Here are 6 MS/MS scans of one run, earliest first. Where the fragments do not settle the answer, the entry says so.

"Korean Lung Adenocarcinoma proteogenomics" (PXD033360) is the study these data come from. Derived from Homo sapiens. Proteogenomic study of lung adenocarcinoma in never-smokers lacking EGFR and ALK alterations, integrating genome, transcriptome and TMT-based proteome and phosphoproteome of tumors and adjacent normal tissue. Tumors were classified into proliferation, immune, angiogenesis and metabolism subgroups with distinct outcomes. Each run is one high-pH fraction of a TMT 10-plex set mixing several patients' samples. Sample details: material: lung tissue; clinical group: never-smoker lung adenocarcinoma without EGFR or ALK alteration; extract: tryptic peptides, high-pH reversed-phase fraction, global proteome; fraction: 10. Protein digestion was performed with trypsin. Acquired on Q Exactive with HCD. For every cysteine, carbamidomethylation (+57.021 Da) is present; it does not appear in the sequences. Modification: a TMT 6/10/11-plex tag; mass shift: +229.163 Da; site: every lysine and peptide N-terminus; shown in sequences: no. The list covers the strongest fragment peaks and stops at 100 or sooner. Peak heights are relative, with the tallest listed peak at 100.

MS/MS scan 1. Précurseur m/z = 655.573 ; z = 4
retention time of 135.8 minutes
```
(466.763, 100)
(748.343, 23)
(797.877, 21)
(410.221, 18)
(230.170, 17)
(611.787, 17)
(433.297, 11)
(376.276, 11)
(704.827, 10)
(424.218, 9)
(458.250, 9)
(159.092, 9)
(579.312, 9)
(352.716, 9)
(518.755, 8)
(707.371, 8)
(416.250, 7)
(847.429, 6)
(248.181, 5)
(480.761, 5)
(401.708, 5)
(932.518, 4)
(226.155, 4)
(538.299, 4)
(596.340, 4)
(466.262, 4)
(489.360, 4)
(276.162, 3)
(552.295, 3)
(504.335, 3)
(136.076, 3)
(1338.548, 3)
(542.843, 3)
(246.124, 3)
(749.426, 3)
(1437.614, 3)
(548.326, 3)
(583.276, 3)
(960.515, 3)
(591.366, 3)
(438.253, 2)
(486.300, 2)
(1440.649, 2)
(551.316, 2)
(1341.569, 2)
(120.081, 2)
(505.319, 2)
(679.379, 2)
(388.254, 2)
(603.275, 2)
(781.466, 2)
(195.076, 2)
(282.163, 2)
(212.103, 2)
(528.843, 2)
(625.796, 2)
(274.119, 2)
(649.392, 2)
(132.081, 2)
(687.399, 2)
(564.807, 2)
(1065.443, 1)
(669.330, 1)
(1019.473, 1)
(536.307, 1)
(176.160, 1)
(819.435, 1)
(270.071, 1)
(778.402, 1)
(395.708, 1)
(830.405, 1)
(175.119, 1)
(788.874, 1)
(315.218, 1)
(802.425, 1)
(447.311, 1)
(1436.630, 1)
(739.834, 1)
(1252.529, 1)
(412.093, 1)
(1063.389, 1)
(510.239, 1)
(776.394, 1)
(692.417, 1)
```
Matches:
- WYQM[Oxidation]GIVSWGEGCDRDGK isolated at M+1 (confidence 0.90)
Monoisotopic mass: 2617.2459 Da | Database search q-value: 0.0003
Peak labels:
748.343: y11^2+
797.877: y12^2+
230.170: intact tag
611.787: y9^2+
433.297: y2
376.276: y1
704.827: y10^2+
159.092: immonium W
579.312: b2
352.716: y4^2+
518.755: y7^2+
707.371: b3
416.250: b1
847.429: b5-CH4SO
136.076: immonium Y
548.326: y3
583.276: y8^2+
960.515: b6-CH4SO
551.316: a2
679.379: a3
388.254: a1
603.275: y9-NH3^2+
687.399: y4-NH3
1019.473: y7-NH3
788.874: y12-H2O^2+
802.425: y5-NH3
739.834: y11-NH3^2+
510.239: y7-NH3^2+

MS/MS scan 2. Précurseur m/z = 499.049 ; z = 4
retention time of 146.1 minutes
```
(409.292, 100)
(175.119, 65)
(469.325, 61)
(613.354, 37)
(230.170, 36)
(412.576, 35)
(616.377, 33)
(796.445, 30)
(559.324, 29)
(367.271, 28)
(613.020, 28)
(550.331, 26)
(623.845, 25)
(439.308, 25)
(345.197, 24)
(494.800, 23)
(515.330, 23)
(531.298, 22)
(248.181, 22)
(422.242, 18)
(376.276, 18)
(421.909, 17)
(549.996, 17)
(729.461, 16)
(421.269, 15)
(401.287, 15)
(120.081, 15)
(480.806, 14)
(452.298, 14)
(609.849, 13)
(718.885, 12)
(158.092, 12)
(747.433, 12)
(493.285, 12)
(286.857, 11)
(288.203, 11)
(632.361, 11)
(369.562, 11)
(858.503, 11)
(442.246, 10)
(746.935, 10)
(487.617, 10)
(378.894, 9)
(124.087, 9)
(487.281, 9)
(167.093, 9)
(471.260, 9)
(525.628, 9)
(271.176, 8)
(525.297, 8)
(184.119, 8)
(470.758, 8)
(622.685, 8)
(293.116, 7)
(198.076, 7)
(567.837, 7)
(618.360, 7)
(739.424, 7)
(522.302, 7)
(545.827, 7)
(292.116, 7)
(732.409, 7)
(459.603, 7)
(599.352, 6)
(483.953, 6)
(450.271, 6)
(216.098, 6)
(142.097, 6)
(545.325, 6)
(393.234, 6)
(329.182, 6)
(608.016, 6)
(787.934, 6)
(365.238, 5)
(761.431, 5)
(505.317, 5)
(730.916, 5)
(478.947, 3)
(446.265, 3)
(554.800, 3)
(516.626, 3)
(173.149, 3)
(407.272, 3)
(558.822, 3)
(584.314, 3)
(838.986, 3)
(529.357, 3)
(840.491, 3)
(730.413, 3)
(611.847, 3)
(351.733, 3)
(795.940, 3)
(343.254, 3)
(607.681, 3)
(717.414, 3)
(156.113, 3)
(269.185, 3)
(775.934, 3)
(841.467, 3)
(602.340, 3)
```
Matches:
- DKRFEELTNLIR isolated at M+1 (confidence 0.99)
Monoisotopic mass: 1991.1570 Da | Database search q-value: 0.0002
Peak labels:
175.119: y1
230.170: intact tag
616.377: y5
796.445: b9^2+
559.324: b5-NH3^2+
550.331: y11^3+ 13C
623.845: b6-NH3^2+
345.197: b1
494.800: b4-NH3^2+
515.330: y4
531.298: b9^3+
422.242: b6^3+ 13C
421.909: b6^3+
549.996: y11^3+
729.461: y6
421.269: b3-NH3^2+
401.287: y3
120.081: immonium F
158.092: y1-NH3
493.285: b8^3+
286.857: b3^3+
288.203: y2
632.361: b6^2+
858.503: y7
378.894: b5^3+
271.176: y2-NH3
567.837: b5^2+
739.424: b8^2+
459.603: b7^3+
599.352: y5-NH3
329.182: int(LTN)
787.934: b9-NH3^2+
365.238: y6^2+
730.916: b8-NH3^2+
840.491: y7-H2O
730.413: b8-H2O^2+
351.733: b2^2+

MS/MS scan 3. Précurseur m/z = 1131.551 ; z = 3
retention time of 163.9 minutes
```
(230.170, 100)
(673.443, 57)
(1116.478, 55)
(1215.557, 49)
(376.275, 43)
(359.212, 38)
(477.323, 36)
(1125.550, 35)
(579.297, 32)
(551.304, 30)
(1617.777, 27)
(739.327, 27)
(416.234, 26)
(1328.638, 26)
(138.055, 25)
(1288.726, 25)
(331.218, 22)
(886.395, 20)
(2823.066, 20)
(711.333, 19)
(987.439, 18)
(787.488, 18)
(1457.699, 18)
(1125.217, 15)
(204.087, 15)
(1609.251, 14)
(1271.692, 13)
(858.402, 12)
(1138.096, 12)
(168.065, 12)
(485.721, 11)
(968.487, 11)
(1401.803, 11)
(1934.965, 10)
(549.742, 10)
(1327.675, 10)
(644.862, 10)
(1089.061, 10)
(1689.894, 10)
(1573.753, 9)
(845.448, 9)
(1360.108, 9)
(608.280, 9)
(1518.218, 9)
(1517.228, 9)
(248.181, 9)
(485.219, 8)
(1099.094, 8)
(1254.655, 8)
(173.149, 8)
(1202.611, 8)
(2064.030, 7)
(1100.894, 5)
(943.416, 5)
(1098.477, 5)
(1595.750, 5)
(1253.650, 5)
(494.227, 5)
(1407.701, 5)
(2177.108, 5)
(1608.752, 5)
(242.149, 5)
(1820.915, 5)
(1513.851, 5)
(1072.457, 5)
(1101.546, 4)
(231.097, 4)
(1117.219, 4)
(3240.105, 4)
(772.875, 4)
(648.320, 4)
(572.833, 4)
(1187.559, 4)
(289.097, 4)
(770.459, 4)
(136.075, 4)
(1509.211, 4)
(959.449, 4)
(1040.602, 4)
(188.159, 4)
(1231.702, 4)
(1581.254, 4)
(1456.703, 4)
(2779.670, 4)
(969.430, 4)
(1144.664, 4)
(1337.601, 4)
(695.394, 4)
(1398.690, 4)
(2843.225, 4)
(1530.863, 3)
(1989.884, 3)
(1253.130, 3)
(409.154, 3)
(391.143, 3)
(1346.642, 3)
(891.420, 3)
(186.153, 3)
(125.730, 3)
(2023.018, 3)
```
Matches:
- EGYCFTEVLQN[Deamidated]MCQIGSSNRNPVTK isolated at M+1 (confidence 0.70)
- EGYCFTEVLQ[Deamidated]NMCQIGSSNRNPVTK isolated at M+1 (confidence 0.15)
- another sequence or form (confidence 0.15)
Peak labels for the first candidate:
230.170: intact tag
673.443: y4
1116.478: b7
1215.557: b8
376.275: y1
359.212: b1
477.323: y2
1125.550: prec-NH3^3+
579.297: b3
551.304: a3
739.327: b4
416.234: b2
1328.638: b9
1288.726: y10
331.218: a1
886.395: b5
711.333: a4
987.439: b6
787.488: y5
1457.699: b10 13C
1125.217: prec-H2O^3+
1271.692: y10-NH3
858.402: a5
968.487: y15^2+
1401.803: y11
644.862: y10^2+
1089.061: y17^2+
1689.894: y13
845.448: y13^2+
1360.108: b21^2+
1517.228: y24^2+
2064.030: y16
1098.477: b7-H2O
2177.108: y17
242.149: int(LQ)
1820.915: y14
231.097: int(TE)
572.833: y8^2+
1187.559: a8
289.097: int(CQ)
770.459: y5-NH3
136.075: immonium Y
959.449: a6
1040.602: y7-NH3
1231.702: y9
1456.703: b10
969.430: b6-H2O
1144.664: y8
409.154: int(CFT)
391.143: int(CFT-H2O)

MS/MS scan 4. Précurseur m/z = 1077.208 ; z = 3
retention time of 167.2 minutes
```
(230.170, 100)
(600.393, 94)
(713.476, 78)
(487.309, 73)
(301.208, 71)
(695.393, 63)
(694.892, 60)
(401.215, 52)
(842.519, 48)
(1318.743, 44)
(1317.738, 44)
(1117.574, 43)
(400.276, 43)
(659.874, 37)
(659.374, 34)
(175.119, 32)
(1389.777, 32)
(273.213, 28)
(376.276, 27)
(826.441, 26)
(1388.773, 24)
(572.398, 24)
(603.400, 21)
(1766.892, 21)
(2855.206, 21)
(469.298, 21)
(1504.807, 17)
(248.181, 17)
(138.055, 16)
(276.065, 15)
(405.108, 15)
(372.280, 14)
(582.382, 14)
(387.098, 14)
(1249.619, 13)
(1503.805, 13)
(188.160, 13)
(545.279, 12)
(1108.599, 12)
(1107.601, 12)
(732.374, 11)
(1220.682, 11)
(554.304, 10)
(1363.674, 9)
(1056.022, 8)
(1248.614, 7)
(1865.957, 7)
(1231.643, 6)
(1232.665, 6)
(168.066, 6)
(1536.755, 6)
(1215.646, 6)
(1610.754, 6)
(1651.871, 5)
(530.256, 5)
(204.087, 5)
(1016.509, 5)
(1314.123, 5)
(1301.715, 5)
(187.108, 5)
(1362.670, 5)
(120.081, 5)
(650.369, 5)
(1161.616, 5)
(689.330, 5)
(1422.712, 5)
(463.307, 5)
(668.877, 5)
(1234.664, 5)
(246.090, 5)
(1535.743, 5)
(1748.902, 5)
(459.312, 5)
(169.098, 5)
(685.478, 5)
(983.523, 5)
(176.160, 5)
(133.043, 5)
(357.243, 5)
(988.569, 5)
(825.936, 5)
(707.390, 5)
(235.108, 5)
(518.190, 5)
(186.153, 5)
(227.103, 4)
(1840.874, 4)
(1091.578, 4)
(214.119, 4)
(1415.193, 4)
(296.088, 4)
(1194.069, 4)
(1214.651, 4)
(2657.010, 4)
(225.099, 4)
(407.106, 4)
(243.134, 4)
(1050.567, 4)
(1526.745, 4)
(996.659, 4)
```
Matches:
- AVSIIECDMN[Deamidated]VDFDAPLGYKEPER isolated at M+2 (confidence 0.45)
- AVSIIECDMNVDFDAPLGYKEPER isolated at M+3 (confidence 0.45)
A deamidated peptide is hard to tell from a heavier isotope of the unmodified one.
Peak labels for the first candidate:
230.170: intact tag
600.393: b4
713.476: b5
487.309: b3
301.208: b1
695.393: y10^2+ 13C
694.892: y10^2+
401.215: y3
842.519: b6
1318.743: y9 13C
1317.738: y9
1117.574: b8
400.276: b2
659.874: y9^2+ 13C
659.374: y9^2+
175.119: y1
1389.777: y10 13C
273.213: a1
826.441: y12^2+ 13C
1388.773: y10
572.398: a4
469.298: b3-H2O
1504.807: y11 13C
276.065: int(CD)
405.108: int(ECD)
372.280: a2
582.382: b4-H2O
387.098: int(ECD-H2O)
1249.619: b9 13C
1503.805: y11
1108.599: y7 13C
1107.601: y7
1220.682: y8
554.304: y7^2+
1056.022: y16^2+
1248.614: b9
530.256: y4
187.108: int(VS)
120.081: immonium F
650.369: y9-H2O^2+
459.312: a3
169.098: int(AP)
685.478: a5
133.043: immonium C(cam)
825.936: y12^2+
707.390: int(GYKE)
518.190: int(IECD)
227.103: int(EP)
407.106: int(CDM)
243.134: int(IE)

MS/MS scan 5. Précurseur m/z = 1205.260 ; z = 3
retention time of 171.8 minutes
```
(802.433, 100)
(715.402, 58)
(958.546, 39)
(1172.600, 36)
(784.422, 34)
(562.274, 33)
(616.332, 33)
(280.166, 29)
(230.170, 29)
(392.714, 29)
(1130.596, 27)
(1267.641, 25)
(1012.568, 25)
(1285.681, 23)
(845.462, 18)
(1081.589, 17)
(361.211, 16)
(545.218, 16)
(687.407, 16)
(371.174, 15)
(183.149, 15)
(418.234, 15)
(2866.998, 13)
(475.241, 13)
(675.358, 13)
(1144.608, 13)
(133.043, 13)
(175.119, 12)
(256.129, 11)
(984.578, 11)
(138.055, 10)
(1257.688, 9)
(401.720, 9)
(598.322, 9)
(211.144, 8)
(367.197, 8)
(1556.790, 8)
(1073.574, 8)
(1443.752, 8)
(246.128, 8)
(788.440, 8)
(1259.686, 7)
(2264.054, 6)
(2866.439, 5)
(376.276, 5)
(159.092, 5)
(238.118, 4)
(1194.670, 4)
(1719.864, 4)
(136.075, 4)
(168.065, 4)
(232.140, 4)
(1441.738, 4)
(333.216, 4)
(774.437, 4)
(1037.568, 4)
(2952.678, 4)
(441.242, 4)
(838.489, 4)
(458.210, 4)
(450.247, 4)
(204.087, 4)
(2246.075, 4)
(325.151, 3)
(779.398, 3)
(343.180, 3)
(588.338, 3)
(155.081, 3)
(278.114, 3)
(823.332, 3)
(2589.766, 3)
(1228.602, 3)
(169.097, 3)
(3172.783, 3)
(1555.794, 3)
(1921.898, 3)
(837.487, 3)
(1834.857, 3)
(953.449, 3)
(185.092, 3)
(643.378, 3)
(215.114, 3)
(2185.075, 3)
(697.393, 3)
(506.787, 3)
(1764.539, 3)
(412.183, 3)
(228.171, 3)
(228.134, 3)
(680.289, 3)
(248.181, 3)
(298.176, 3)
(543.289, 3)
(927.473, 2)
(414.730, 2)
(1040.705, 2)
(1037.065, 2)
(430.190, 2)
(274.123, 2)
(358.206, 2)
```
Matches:
- MGPTVSPICLP[Oxidation]GTSSDYNLMDGDLGLISGWGR isolated at M+2 (confidence 0.80)
- MGPTVSPICLPGTSSDYNLM[Oxidation]DGDLGLISGWGR isolated at M+2 (confidence 0.10)
Same sequence; the site is what is uncertain.
Peak labels for the first candidate:
802.433: b6
715.402: b5
958.546: y9
1172.600: b9
784.422: b6-H2O
562.274: y5
616.332: b4
280.166: int(PTV-H2O)
230.170: intact tag
1130.596: y11
1012.568: b8
1285.681: b10
845.462: y8
361.211: b1
687.407: a5
371.174: int(PIC)
183.149: int(PI-CO)
418.234: b2
475.241: y4
675.358: y6
1144.608: a9
133.043: immonium C(cam)
175.119: y1
256.129: int(GPT)
984.578: a8
1257.688: a10
598.322: b4-H2O
211.144: int(PI)
1556.790: b13
1073.574: y10
246.128: int(IC-CO)
788.440: y7
159.092: immonium W
238.118: int(GPT-H2O)
136.075: immonium Y
232.140: y2
333.216: a1
774.437: a6
458.210: y4-NH3
588.338: a4
155.081: int(GP)
278.114: int(YN)
1228.602: y12-NH3
185.092: int(SP)
215.114: y2-NH3
697.393: b5-H2O
228.134: int(NL)
298.176: int(PTV)
274.123: int(IC)

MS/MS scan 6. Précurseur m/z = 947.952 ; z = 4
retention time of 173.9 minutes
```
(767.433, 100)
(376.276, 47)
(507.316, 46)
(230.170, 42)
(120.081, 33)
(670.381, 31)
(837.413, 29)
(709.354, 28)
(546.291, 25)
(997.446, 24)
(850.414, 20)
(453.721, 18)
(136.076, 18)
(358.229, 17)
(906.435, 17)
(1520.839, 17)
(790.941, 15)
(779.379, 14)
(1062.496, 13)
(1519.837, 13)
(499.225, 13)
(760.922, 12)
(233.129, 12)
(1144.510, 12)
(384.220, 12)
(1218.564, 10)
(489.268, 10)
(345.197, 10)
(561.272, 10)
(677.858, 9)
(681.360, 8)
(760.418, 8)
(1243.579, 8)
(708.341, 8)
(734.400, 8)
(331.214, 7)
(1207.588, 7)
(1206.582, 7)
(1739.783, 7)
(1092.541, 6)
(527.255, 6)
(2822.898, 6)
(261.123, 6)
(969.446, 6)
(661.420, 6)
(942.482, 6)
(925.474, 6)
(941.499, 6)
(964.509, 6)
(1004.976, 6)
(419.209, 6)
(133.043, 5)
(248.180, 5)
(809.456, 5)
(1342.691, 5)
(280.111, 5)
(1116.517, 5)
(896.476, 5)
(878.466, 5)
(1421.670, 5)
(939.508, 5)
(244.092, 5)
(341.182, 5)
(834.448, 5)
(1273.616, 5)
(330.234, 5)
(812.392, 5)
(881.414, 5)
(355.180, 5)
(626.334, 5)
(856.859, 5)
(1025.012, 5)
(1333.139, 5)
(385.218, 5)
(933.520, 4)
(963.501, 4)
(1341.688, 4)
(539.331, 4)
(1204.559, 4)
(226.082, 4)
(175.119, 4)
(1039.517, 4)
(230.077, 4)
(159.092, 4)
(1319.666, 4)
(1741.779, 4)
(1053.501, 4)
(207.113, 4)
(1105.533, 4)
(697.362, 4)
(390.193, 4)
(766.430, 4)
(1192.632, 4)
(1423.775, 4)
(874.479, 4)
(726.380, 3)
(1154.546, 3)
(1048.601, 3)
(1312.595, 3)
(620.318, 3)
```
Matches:
- QMGYQCFVSFFDLRDPSQIDNN[Deamidated]EPYMK (confidence 0.35)
- QMGYQCFVSFFDLRDPSQIDNNEPYMK isolated at M+1 (confidence 0.30)
- QMGYQCFVSFFDLRDPSQIDN[Deamidated]NEPYMK (confidence 0.20)
- another sequence or form (confidence 0.15)
A deamidated peptide is hard to tell from a heavier isotope of the unmodified one.
Peak labels for the first candidate:
767.433: y4
376.276: y1
507.316: y2
230.170: intact tag
120.081: immonium F
670.381: y3
837.413: b5
709.354: b4
546.291: b3
997.446: b6
136.076: immonium Y
358.229: b1
1062.496: b15^2+
233.129: int(PY-CO)
1144.510: b7
384.220: y4^2+
1218.564: b18^2+
489.268: b2
681.360: a4
1243.579: b8
1739.783: b12
261.123: int(PY)
969.446: a6
1004.976: b14^2+
133.043: immonium C(cam)
1116.517: a7
896.476: y5
878.466: y5-H2O
1273.616: y19^2+
330.234: a1
385.218: int(DLR)
230.077: int(DN)
1053.501: b15-H2O^2+
1154.546: b17^2+
1312.595: b9-H2O